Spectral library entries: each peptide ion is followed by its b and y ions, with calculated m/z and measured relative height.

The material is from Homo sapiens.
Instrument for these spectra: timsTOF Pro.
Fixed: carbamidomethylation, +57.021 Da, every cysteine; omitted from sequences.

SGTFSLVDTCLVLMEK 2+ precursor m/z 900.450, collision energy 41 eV
393.177 67 b4
480.209 85 b5
520.280 100 y4
619.348 89 y5
692.361 43 b7
892.463 44 y7
1108.538 21 y9
1207.606 50 y10
1320.690 45 y11

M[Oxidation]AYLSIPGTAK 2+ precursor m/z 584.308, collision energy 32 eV
382.143 100 b3
473.272 81 y5
495.227 36 b4
586.356 59 y6
673.388 72 y7
786.472 68 y8
849.417 74 b8
949.535 39 y9
950.465 45 b9
1020.572 29 y10

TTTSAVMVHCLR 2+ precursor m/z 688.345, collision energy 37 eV
288.203 23 y2
391.182 3 b4
448.234 56 y3
462.219 12 b5
561.288 21 b6
585.293 32 y4
684.361 44 y5
692.328 32 b7
815.401 100 y6
914.470 21 y7
928.456 6 b9
985.507 27 y8
1072.539 29 y9
1173.587 25 y10
1274.634 14 y11

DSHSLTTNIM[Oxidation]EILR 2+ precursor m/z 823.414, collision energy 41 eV
288.203 30 y2
340.125 100 b3
427.157 59 b4
530.330 71 y4
540.241 66 b5
641.289 52 b6
677.365 71 y5
742.337 18 b7
790.449 7 y6
856.380 57 b8
904.492 30 y7
969.464 13 b9
1005.540 35 y8
1106.587 35 y9
1116.499 18 b10
1219.672 64 y10
1306.703 24 y11

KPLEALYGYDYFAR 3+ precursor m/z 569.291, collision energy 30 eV
393.224 53 y3
417.693 80 y6 2+
468.282 21 b4
539.319 100 b5
556.288 76 y4
652.403 33 b6
671.315 31 y5
815.466 55 b7
834.378 11 y6
872.488 73 b8
891.400 77 y7
1035.551 24 b9
1054.463 37 y8
1150.578 47 b10

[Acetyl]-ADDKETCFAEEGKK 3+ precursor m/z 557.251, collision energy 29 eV
275.208 50 y2
332.229 4 y3
431.666 83 b7 2+
461.272 55 y4
484.729 64 y8 2+
590.314 42 y5
599.774 53 y10 2+
601.246 30 b5
661.352 100 y6
663.822 45 y11 2+
702.294 28 b6
721.335 56 y12 2+
778.849 64 y13 2+
808.420 88 y7
862.325 9 b7
968.451 25 y8
1009.393 30 b8
1069.498 44 y9
1198.541 29 y10

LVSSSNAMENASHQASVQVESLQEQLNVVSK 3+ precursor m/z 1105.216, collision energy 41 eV
333.213 100 y3
546.325 81 y5
588.299 69 b6
659.336 32 b7
659.409 32 y6
787.467 34 y7
800.931 71 y14 2+
916.510 47 y8
919.419 28 b9
921.426 61 b18 2+
970.960 52 b19 2+
1044.568 31 y9
1078.997 56 b21 2+
1104.499 12 b11
1105.574 75 y20 2+
1135.540 71 b22 2+
1157.652 33 y10
1244.684 21 y11
1264.090 65 b24 2+
1328.590 46 b13
1373.727 40 y12
1507.728 43 y28 2+
1527.686 27 b15
1600.854 15 y14

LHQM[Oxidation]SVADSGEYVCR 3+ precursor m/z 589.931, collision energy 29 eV
307.142 82 b5 2+
335.150 74 y2
379.209 43 b3
434.218 69 y3
493.224 91 b9 2+
526.244 73 b4
597.281 62 y4
613.276 16 b5
712.345 47 b6
726.324 60 y5
783.345 37 y6
783.382 100 b7
870.377 50 y7
898.409 60 b8
985.404 55 y8
985.441 26 b9
1042.462 36 b10
1056.442 54 y9
1155.510 30 y10
1171.505 40 b11
1334.568 42 b12